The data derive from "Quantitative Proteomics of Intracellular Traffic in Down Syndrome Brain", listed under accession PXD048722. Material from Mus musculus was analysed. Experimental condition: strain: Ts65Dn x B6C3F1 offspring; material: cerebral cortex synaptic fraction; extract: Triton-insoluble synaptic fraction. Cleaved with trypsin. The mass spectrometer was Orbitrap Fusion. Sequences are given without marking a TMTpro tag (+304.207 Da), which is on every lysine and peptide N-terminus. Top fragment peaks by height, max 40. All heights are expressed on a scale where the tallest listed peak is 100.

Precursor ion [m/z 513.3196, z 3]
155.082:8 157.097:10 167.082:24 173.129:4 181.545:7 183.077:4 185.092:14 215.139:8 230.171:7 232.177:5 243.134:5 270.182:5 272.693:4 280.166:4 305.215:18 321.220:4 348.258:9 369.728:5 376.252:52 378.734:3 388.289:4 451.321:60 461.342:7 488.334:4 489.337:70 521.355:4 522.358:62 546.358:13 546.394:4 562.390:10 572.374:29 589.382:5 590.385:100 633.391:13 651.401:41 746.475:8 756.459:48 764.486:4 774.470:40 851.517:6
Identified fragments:
| m/z | ion |
|---|---|
| 157.097 | internal PS-CO |
| 167.082 | internal PS-H2O |
| 185.092 | internal PS |
| 215.139 | internal LT |
| 243.134 | internal IE |
| 305.215 | tag ion |
| 348.258 | a1 |
| 376.252 | b1 |
| 451.321 | y1 |
| 461.342 | a2 |
| 489.337 | b2 |
| 522.358 | y2 |
| 562.390 | a3 |
| 572.374 | b3-H2O |
| 590.385 | b3 |
| 633.391 | y3-H2O |
| 651.401 | y3 |
| 746.475 | y4-H2O |
| 756.459 | b5-H2O |
| 764.486 | y4 |
| 774.470 | b5 |
| 851.517 | y5 |
Top candidate: ALTPSIEAK - 0.99
Modified residues: only the fixed ones | Elemental formula: C57[13C]14H122N12[15N]4O20 | Theoretical neutral mass: 1536.9372 Da | Matched intensity: 87% | Bonds covered: 8 of 8 | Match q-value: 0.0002 | Taxon: Mus musculus | Measured neutral mass: 1536.937 Da